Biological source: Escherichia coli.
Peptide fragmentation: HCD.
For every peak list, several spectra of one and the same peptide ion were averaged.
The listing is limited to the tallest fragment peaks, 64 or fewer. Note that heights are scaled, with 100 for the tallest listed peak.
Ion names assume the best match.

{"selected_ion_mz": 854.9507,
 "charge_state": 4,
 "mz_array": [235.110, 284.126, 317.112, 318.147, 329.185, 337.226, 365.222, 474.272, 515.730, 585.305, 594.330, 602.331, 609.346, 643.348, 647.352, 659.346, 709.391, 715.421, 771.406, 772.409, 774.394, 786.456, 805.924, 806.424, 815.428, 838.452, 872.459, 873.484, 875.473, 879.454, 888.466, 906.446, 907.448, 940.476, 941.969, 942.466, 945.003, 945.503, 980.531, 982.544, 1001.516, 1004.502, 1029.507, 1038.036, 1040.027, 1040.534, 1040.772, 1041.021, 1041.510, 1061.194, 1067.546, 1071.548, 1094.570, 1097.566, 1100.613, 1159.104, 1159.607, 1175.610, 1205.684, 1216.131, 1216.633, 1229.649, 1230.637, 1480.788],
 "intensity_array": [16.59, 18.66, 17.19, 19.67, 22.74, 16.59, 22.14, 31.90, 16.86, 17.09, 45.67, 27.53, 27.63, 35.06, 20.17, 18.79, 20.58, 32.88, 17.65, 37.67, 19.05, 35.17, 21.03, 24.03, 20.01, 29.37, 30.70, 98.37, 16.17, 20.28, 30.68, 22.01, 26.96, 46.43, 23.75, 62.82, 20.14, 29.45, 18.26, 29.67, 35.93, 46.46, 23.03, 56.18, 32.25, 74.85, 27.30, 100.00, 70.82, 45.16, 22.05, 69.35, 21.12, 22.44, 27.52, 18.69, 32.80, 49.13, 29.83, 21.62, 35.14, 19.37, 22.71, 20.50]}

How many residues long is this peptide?
It has 30 residues.

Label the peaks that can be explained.
474.272 y4 | 585.305 y5-NH3 | 602.331 y5 | 647.352 b11++ | 715.421 y6 | 771.406 b13++ | 786.456 y7 | 805.924 b14-H2O++ | 806.424 b14-NH3++ | 873.484 y8 | 879.454 b15-H2O++ | 888.466 b15++ | 945.003 b16++ | 945.503 b16++ isotope | 980.531 b17++ | 982.544 b8 | 1029.507 b18-NH3++ | 1038.036 b18++ | 1094.570 b19++ | 1100.613 y10 | 1159.104 b20++ | 1159.607 b20++ isotope | 1216.131 b21++ | 1216.633 b21++ isotope | 1229.649 y11 | 1230.637 y11 isotope

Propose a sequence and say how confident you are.
RKVQLDNQPVDFTSFLADLENLSALQAQQK
ID confidence: 99%

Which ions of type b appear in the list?
b8, b11, b13, b15, b16, b17, b18, b19, b20 and b21.

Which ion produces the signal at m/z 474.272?
m/z 474.272: y4, the last 4 residues (AQQK), charge 1+.

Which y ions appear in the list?
y4, y5, y6, y7, y8, y10 and y11.